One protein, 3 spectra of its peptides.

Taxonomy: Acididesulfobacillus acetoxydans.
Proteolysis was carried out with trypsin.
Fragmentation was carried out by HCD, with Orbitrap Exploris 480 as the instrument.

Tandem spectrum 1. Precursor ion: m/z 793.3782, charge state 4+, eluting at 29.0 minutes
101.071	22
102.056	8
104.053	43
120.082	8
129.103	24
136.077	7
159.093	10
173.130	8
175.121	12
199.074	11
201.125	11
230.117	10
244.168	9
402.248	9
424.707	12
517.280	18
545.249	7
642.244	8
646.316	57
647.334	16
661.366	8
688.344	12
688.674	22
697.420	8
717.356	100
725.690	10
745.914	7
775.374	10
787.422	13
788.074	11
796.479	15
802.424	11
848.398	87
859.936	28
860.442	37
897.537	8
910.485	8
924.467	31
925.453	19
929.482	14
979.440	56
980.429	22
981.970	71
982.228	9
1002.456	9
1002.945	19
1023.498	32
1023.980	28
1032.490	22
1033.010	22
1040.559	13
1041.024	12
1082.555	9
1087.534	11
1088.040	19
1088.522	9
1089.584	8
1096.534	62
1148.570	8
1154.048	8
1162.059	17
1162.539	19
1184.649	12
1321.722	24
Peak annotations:
* 175.121 = y1
* 402.248 = y3
* 517.280 = y4
* 646.316 = y5
* 717.356 = y6
* 848.398 = y7
* 424.707 = y7++
* 979.440 = y8
* 796.479 = b7
* 897.537 = b8
* 1184.649 = b10
* 1321.722 = b11
* 661.366 = b11++
* 802.424 = b14++
* 859.936 = b15++
* 924.467 = b16++
* 981.970 = b17++
* 1032.490 = b18++
* 688.674 = b18+++
* 1096.534 = b19++
* 1162.059 = b20++
* 545.249 = y9-H2O++
* 1023.498 = b18-H2O++
* 1023.980 = b18-NH3++
* 1087.534 = b19-H2O++
* 173.130 = int. VT-CO
* 201.125 = int. VT
* 230.117 = int. TQ
* 642.244 = int. PANDED
* 101.071 = imm(Q)
* 102.056 = imm(E)
* 104.053 = imm(M)
* 159.093 = imm(W)
* 860.442 = b15++ iso1
* 1088.040 = b19-H2O++ iso1
Assignment: ANIRELVTWTHPANDEDTQMMAEDNLR 0.99

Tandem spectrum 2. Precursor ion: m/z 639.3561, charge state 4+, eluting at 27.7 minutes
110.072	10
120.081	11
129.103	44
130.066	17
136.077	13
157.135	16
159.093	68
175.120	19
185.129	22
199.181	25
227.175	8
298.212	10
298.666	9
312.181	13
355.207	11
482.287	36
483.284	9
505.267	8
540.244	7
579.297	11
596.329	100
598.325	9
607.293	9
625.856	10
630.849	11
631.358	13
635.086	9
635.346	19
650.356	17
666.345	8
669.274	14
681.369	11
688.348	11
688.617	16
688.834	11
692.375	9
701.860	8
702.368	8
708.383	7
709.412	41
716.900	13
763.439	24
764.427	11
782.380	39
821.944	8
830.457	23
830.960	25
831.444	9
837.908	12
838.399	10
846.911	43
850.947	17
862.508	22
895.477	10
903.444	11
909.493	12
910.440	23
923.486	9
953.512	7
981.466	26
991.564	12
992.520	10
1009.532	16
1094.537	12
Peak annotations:
* 175.120 = y1
* 312.181 = y2
* 482.287 = y4
* 596.329 = y5
* 298.666 = y5++
* 709.412 = y6
* 355.207 = y6++
* 895.477 = y7
* 1009.532 = y9
* 505.267 = y9++
* 650.356 = b6
* 763.439 = b7
* 862.508 = b8
* 991.564 = b9
* 681.369 = b12++
* 716.900 = b13++
* 830.457 = b16++
* 923.486 = b17++
* 579.297 = y5-NH3
* 692.375 = y6-NH3
* 992.520 = y9-NH3
* 708.383 = b13-NH3++
* 764.427 = b14-H2O++
* 821.944 = b16-NH3++
* 635.086 = precursor-NH3++++
* 157.135 = int. AL-CO
* 185.129 = int. AL
* 110.072 = imm(H)
* 136.077 = imm(Y)
* 159.093 = imm(W)
* 830.960 = b16++ iso1
Assignment: TGYKTVLVEKNQALGGWLNGLHR 0.99

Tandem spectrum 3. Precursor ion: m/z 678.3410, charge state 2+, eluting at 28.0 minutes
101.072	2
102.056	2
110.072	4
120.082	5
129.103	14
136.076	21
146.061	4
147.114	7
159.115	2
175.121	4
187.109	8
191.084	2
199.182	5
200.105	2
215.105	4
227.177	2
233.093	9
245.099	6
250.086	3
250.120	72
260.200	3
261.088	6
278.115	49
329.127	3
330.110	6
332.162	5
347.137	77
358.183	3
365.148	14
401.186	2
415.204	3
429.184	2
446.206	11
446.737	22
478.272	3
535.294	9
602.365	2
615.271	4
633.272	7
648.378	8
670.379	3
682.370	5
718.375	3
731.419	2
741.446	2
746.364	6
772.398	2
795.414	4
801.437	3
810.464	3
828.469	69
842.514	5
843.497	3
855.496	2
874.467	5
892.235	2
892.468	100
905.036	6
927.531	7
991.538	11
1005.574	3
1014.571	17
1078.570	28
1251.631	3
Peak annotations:
* 147.114 = y1
* 260.200 = y2
* 478.272 = y4
* 535.294 = y5
* 648.378 = y6
* 795.414 = y7
* 892.468 = y8
* 446.737 = y8++
* 991.538 = y9
* 1078.570 = y10
* 278.115 = b2
* 365.148 = b3
* 129.103 = y1-H2O
* 731.419 = y7-CH4SO
* 828.469 = y8-CH4SO
* 1014.571 = y10-CH4SO
* 261.088 = b2-NH3
* 347.137 = b3-H2O
* 446.206 = b4-H2O
* 250.120 = a2
* 159.115 = int. SV-CO
* 187.109 = int. SV
* 245.099 = int. PM[Oxidation]
* 358.183 = int. PM[Oxidation]I
* 415.204 = int. PM[Oxidation]IG
* 633.272 = int. PM[Oxidation]IGSM
* 136.076 = imm(Y)
Assignment: NYSVPM[Oxidation]IGSMIK 0.99

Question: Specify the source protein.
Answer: CoB--CoM heterodisulfide reductase 1 iron-sulfur subunit A (DEACI_0457, A0A8S0W1S7).

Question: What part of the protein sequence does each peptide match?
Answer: ANIRELVTWTHPANDEDTQMMAEDNLR (89-115), TGYKTVLVEKNQALGGWLNGLHR (158-180), NYSVPMIGSMIK (581-592).

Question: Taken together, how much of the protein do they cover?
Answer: 62 of 738 residues, which is 8%.